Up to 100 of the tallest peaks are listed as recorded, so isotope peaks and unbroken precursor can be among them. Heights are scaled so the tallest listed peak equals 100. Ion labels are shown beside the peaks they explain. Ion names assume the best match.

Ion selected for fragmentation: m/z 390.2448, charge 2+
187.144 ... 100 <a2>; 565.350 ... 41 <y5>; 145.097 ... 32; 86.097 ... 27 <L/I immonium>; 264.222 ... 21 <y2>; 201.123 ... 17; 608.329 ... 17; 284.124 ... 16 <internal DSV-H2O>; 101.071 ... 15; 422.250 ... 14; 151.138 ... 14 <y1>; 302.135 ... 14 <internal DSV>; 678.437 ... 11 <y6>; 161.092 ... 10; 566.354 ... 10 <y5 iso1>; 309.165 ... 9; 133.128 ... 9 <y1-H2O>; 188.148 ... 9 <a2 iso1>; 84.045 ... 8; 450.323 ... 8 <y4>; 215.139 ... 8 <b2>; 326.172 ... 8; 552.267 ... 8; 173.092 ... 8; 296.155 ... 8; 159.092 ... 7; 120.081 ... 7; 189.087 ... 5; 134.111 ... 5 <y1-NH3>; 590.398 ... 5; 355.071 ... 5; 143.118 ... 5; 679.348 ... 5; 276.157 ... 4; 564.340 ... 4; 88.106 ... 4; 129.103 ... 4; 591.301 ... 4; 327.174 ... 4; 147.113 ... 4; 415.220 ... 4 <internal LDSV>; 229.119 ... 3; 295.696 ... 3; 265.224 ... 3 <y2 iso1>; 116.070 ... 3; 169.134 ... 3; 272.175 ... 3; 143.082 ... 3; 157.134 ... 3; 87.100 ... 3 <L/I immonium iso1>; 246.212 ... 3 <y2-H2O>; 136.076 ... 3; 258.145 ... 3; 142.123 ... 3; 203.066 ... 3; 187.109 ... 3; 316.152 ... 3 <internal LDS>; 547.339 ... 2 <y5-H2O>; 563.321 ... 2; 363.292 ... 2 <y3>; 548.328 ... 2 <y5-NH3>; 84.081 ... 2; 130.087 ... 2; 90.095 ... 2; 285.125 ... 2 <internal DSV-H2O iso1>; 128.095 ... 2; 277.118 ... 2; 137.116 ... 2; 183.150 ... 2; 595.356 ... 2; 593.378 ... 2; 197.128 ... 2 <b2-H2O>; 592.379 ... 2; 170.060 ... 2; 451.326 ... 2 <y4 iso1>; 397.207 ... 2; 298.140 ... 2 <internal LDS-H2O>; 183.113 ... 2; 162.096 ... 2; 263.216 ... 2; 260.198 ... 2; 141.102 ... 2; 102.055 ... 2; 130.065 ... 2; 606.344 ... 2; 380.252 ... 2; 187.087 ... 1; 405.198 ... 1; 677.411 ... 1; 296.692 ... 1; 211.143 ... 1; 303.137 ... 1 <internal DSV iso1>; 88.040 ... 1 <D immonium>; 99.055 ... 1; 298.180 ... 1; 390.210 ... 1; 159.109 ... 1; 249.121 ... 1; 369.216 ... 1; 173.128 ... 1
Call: TLDSVLK[Label:2H(4)]
P(correct): 99%
Mods: a SILAC label on K7
Calculated mass: 778.4738 Da
Explained intensity: 51%
Measured neutral mass: 778.475 Da
Order taken from the database: none

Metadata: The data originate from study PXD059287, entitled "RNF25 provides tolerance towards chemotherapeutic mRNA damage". In terms of species, the sample is from Homo sapiens. Recorded for this sample: strain: HAP1; material: cells; dose: 5 µM; time: 4 hours; extract: diGly (ubiquitin remnant) peptide enrichment. Digestion enzyme: trypsin. MS instrument: Q Exactive Plus | fragmentation: HCD.